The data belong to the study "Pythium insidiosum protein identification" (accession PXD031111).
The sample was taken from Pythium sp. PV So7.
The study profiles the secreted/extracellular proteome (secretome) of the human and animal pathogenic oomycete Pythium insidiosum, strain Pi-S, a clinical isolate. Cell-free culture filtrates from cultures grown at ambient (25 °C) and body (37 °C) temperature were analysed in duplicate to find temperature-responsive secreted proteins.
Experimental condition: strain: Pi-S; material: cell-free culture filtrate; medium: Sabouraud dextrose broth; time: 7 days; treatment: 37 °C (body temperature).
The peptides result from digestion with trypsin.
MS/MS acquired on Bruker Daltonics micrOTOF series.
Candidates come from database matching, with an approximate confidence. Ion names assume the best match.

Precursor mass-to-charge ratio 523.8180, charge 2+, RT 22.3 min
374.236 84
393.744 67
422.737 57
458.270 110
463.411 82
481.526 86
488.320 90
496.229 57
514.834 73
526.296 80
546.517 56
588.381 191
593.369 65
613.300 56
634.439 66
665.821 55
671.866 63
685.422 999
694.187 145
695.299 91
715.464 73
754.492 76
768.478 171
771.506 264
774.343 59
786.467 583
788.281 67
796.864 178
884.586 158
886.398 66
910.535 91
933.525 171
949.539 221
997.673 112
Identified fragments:
mz,ion
374.236,y4
588.381,y6
685.422,y7
393.744,y8 2+
933.525,y9
786.467,b7
458.270,y5-NH3
768.478,b7-H2O
Possible identities:
* LFTPITLGGK [0.98]
Chemical formula: C50H83N11O13
Monoisotopic mass: 1045.6172 Da
Mass error: +4.1 ppm
Bonds covered: 6 of 9
Residues the ladder does not order: I5-T6, G8-K10